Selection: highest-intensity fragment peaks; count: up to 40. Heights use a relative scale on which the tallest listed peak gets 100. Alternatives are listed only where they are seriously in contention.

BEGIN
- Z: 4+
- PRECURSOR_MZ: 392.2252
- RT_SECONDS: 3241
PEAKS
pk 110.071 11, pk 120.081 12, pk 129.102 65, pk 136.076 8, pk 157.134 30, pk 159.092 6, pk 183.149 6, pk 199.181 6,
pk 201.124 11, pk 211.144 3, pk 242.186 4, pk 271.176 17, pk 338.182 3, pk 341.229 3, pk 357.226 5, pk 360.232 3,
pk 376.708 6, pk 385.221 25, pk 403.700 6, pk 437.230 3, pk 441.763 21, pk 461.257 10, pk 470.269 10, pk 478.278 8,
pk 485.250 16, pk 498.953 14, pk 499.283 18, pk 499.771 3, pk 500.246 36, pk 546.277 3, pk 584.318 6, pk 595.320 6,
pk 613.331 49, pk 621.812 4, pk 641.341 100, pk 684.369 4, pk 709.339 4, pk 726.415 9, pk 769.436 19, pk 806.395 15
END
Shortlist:
- AIREVDIKGVFRY (high)
PTMs: none
Molecular formula: C72H116N20O19
Theoretical neutral mass: 1564.8726 Da
Precursor error: -0.6 ppm
Matched intensity: 64%
Cleavages seen: 10 of 12
Taxon: Homo sapiens
Observed mass: 1564.872 Da
Residues the ladder does not order: V5-D6, R12-Y13
Ion assignments: imm F (120.081) | imm Y (136.076) | a(2) (157.134) | internal IK (242.186) | y(2) (338.182) | b(3) (341.229) | y(6)-NH3++ (376.708) | y(6)++ (385.221) | y(7)++ (441.763) | y(11)+++ (461.257) | b(4) (470.269) | y(3) (485.250) | y(12)+++ (498.953) | internal REVD (500.246) | y(4) (584.318) | y(10)++ (613.331) | y(5) (641.341) | b(6) (684.369) | y(6) (769.436)

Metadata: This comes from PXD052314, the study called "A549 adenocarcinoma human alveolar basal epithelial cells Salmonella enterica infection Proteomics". Organisms in this study: Escherichia coli and Homo sapiens. Sample conditions: strain: A549; material: cells. The experiment did not involve protease digestion of the sample. The instrument was Orbitrap Exploris 480, and the fragmentation method was HCD.